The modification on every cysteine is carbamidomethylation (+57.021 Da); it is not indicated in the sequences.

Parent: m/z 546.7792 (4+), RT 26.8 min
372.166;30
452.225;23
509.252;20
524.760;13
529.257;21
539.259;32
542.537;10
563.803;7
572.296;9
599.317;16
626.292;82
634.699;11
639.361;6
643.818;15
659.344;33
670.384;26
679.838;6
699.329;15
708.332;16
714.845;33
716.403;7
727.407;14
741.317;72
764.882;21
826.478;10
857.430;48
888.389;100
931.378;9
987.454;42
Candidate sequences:
1. AHYVGKLENGKVFDSSYNR (confidence 0.99)
Chemical formula: C97H146N28O30
Cleavages seen: 12 of 18
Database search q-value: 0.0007
Measured neutral mass: 2183.088 Da
Order taken from the database: A1-H2, G5-K6, N9-K11, Y17-R19
Annotated peaks:
- 452.225: y3
- 539.259: y4
- 626.292: y5
- 741.317: y6
- 888.389: y7
- 987.454: y8
- 643.818: y11++
- 708.332: y12++
- 764.882: y13++
- 857.430: y15++
- 659.344: y17+++
- 372.166: b3
- 599.317: b11++
- 699.329: y12-H2O++

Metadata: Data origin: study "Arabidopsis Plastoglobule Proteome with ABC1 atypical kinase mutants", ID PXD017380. Organism of origin: Arabidopsis thaliana. The proteins underwent trypsin digestion. Analysis was carried out on Q Exactive.